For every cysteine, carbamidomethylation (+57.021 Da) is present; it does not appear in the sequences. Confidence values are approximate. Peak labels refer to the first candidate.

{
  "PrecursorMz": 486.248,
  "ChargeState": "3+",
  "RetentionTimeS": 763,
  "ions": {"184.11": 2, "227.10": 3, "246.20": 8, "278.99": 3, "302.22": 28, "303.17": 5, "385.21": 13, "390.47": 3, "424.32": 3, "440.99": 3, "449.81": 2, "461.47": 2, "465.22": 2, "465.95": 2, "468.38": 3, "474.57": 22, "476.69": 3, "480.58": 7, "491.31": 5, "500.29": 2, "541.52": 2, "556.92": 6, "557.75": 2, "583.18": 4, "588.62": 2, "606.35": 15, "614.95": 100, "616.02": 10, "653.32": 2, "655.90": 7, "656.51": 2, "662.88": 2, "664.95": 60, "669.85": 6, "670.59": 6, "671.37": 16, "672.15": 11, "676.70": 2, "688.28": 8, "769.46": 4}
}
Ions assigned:
- y4, 491.31
- y5 +D, 606.35
- y6 +Y, 769.46
- y6^2+, 385.21
- y7^2+ +E, 449.81
- y9^2+ +LT, 556.92
- y11^2+ +TD, 664.95
- b6, 688.28
- b6-NH3, 671.37
Possible sequences:
1) KTDLTEYDTSRK, confident
Monoisotopic mass: 1455.7205 Da | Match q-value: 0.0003 | From protein: DNA gyrase subunit A (gyrA, A0ABY6HED1) | Species: Acetobacterium wieringae | Neutral mass: 1455.722 Da | Stretches of unproven order: T2-D3, L4-T5, T9-K12

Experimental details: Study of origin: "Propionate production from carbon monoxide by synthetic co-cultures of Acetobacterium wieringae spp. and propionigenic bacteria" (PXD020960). Organisms in this study: Acetobacterium wieringae and Anaerotignum neopropionicum DSM 3847. Recorded for this sample: strain: Acetobacterium wieringae strain JM + Anaerotignum neopropionicum DSM 3847; material: cell pellet; treatment: carbon monoxide with 20 mM acetate; medium: basal medium with 1 mM formate, 0.1 g/L yeast extract, 20 mM acetate, CO/N2/CO2 (50:30:20) headspace; time: day 4; extract: SDS lysate, in-gel trypsin digest; fraction: gel slice 1. Enzyme used for proteolysis: trypsin. These are CID spectra acquired on LTQ Orbitrap. Fragment masses are of low resolution, good to about 0.5 m/z.